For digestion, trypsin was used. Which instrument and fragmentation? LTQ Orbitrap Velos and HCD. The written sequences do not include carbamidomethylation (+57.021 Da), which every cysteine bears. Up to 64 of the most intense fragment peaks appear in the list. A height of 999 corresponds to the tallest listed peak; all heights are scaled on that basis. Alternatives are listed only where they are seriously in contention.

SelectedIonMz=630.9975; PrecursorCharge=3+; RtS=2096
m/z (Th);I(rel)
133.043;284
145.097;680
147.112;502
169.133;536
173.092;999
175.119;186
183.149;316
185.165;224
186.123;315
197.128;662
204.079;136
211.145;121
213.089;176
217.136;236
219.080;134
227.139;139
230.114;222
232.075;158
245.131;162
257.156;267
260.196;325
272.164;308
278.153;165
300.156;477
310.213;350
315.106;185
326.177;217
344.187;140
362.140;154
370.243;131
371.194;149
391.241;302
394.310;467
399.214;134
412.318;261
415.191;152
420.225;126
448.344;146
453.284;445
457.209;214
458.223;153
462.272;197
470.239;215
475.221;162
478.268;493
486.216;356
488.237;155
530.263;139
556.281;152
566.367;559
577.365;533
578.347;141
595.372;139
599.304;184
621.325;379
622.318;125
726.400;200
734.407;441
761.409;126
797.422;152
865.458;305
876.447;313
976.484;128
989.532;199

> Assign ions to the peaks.
y1 at 147.112; y2 at 260.196; y3 at 391.241; y4 at 478.268; y5 at 621.325; y6 at 734.407; y7 at 865.458; b5 at 453.284; b6 at 566.367; b7 at 726.400; b8 at 797.422; b8(2+) at 399.214; y8-NH3 at 976.484; internal-PVI at 310.213; internal-E(+14.02)SM at 362.140; internal-PVIC at 470.239; internal-MLE(+14.02)S at 475.221; imm C(cam) at 133.043

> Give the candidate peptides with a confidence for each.
AGKPVICATQMLE(+14.02)SMIK
Estimated confidence: probable, 90%